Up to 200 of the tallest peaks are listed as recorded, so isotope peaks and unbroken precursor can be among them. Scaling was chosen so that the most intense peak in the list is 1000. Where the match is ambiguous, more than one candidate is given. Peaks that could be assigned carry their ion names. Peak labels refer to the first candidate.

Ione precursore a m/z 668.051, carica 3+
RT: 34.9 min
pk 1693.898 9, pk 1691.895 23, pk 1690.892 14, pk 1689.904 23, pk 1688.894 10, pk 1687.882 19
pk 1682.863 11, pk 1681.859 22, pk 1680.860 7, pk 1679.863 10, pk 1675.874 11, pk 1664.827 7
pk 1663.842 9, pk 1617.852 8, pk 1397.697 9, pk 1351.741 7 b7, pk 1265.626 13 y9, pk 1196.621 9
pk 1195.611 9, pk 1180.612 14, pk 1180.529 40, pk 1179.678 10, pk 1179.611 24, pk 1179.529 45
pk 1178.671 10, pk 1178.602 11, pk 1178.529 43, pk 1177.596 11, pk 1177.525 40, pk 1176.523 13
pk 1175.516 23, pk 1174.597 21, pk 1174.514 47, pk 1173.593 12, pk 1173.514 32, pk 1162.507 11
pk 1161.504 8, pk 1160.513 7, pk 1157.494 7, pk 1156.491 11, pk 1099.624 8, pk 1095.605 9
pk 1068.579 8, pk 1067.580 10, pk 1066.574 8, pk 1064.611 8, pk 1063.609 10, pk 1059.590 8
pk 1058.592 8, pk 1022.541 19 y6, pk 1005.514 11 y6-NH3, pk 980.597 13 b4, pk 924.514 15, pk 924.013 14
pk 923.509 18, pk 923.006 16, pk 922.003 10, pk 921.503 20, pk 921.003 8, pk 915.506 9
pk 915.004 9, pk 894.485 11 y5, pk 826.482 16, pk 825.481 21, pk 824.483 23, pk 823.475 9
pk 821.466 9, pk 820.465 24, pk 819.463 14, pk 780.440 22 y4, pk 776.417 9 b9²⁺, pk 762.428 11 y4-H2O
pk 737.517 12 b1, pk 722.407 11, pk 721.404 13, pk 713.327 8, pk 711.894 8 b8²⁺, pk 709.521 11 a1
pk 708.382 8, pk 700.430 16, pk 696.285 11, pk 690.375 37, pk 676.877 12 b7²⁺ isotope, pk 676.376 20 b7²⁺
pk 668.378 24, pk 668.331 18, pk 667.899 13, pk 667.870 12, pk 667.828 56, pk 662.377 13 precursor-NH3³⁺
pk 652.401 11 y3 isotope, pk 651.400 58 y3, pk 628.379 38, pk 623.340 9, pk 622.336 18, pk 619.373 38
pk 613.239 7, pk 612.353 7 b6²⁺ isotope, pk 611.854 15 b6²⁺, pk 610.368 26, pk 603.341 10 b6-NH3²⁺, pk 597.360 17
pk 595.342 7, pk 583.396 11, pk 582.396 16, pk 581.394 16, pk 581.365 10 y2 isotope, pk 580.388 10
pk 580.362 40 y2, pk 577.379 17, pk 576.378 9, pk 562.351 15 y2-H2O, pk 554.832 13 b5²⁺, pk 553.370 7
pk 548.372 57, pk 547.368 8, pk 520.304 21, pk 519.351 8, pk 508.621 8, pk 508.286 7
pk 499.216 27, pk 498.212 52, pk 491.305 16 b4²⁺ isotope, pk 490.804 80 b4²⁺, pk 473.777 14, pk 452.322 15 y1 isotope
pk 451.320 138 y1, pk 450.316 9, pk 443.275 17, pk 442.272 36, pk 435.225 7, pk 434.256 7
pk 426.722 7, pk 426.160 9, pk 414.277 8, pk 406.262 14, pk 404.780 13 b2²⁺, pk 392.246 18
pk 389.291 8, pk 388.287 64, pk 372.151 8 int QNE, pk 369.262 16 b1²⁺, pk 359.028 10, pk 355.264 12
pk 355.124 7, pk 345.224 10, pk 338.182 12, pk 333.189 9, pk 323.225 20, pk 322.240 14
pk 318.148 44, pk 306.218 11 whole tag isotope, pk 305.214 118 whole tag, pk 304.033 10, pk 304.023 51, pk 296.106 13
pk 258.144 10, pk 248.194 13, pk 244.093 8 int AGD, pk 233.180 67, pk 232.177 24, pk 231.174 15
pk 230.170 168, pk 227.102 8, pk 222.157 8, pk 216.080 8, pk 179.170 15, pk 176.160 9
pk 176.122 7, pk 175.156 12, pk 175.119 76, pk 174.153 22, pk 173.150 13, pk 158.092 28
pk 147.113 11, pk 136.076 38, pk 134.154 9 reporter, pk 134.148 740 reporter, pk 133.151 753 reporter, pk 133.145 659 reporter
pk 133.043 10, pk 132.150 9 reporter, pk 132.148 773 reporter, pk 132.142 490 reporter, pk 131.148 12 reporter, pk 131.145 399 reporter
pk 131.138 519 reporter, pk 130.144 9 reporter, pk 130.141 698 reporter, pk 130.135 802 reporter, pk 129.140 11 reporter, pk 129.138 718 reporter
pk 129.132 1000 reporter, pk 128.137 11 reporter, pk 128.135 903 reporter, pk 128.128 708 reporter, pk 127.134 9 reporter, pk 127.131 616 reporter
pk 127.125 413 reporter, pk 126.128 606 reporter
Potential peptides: {"[TMTpro]-K[TMTpro]AGDQNEAEK[TMTpro]": 0.99}
Modifications: a TMTpro tag on the N-terminus, a TMTpro tag on K1 and a TMTpro tag on K10
Chemical formula: C67[13C]21H147N17[15N]6O28
Calculated monoisotopic mass: 2001.1313 Da
Share of listed intensity explained: 82%
Cleavages seen: 8 of 9
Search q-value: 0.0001
From protein: Na(+)/H(+) exchange regulatory cofactor NHE-RF1 (Nherf1, Q9JJ19)
Organism: Rattus norvegicus
Precursor neutral mass: 2001.131 Da
Order not fixed by the main ion series: G3-D4

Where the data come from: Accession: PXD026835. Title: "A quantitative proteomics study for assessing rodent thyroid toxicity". Sample origin: Rattus norvegicus. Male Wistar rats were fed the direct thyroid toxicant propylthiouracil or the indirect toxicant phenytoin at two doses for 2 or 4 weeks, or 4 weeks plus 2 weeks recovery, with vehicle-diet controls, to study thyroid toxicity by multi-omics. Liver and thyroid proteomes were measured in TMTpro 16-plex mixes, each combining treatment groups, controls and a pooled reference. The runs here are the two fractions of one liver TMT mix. Protease for the digest: trypsin. The instrument in this experiment was Q Exactive HF; ions were fragmented by HCD.